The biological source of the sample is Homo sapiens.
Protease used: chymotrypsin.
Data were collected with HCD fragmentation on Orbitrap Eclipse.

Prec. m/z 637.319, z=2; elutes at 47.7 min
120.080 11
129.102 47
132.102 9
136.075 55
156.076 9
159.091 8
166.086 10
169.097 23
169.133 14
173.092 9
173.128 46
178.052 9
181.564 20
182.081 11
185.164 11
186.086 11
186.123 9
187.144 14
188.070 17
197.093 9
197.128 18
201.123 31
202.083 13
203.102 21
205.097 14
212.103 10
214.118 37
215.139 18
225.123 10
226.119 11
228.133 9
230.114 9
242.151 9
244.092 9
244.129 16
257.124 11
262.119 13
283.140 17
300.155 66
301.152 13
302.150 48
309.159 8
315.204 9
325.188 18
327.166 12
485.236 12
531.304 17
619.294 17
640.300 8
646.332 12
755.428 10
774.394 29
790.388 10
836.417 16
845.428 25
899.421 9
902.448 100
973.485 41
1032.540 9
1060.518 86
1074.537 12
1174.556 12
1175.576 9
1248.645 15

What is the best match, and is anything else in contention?
VNSAGAQDRIGW (confidence 99%)

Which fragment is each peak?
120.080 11 unassigned
129.102 47 unassigned
132.102 9 unassigned
136.075 55 unassigned
156.076 9 unassigned
159.091 8 immonium W
166.086 10 unassigned
169.097 23 unassigned
169.133 14 unassigned
173.092 9 unassigned
173.128 46 unassigned
178.052 9 unassigned
181.564 20 unassigned
182.081 11 unassigned
185.164 11 unassigned
186.086 11 unassigned
186.123 9 a2
187.144 14 unassigned
188.070 17 unassigned
197.093 9 b2-NH3
197.128 18 unassigned
201.123 31 unassigned
202.083 13 unassigned
203.102 21 unassigned
205.097 14 y1
212.103 10 unassigned
214.118 37 b2
215.139 18 unassigned
225.123 10 unassigned
226.119 11 unassigned
228.133 9 unassigned
230.114 9 unassigned
242.151 9 unassigned
244.092 9 unassigned
244.129 16 unassigned
257.124 11 internal-GAQ
262.119 13 y2
283.140 17 b3-H2O
300.155 66 unassigned
301.152 13 b3
302.150 48 unassigned
309.159 8 unassigned
315.204 9 unassigned
325.188 18 unassigned
327.166 12 unassigned
485.236 12 unassigned
531.304 17 y4
619.294 17 unassigned
640.300 8 unassigned
646.332 12 y5
755.428 10 unassigned
774.394 29 y6
790.388 10 unassigned
836.417 16 unassigned
845.428 25 y7
899.421 9 unassigned
902.448 100 y8
973.485 41 y9
1032.540 9 unassigned
1060.518 86 y10
1074.537 12 unassigned
1174.556 12 y11
1175.576 9 unassigned
1248.645 15 unassigned

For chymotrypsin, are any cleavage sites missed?
It has none.